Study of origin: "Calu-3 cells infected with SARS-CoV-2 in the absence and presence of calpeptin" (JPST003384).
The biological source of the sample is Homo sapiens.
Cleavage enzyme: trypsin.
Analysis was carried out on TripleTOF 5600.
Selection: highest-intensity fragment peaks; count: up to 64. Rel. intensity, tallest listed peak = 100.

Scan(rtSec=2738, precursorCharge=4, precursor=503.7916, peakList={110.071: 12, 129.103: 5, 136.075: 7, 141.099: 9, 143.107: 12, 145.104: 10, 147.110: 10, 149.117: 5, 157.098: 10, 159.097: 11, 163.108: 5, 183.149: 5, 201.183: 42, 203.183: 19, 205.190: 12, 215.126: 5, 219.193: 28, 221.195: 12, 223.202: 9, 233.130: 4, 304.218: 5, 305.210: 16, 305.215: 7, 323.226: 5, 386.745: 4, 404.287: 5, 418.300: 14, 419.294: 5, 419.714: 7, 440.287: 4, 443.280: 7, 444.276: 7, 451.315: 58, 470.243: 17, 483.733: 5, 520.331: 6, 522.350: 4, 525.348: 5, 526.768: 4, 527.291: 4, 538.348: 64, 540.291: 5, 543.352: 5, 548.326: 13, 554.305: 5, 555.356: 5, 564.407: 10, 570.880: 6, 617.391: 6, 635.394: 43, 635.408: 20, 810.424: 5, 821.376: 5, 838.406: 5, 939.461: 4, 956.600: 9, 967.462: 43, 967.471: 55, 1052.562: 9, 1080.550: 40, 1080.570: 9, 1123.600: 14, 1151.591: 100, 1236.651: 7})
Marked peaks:
  451.315 y1
  538.348 y2
  635.408 y3
  838.406 b4
  419.714 b4(2+)
  967.462 b5
  1080.550 b6
  1151.591 b7
  520.331 y2-H2O
  617.391 y3-H2O
  543.352 b2-NH3
  810.424 a4
  939.461 a5
  305.210 tag ion
Peptide call: [iTRAQ8plex]-RVC[Methylthio]EEIAIIPSK[iTRAQ8plex]
Reliability: 99%
Modified residues: an iTRAQ 8-plex tag on the N-terminus, methylthio (MMTS) blocking on C3 and an iTRAQ 8-plex tag on K12
Formula: C74[13C]14H154N22[15N]2O24S2
Calculated mass: 2011.1420 Da
Mass error: -2.3 ppm
Intensity explained: 42%
Backbone bonds with an ion: 7 of 11
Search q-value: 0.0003
From protein: Small ribosomal subunit protein eS17 (RPS17, P08708)
Observed mass: 2011.137 Da
Residues the ladder does not order: R1-E4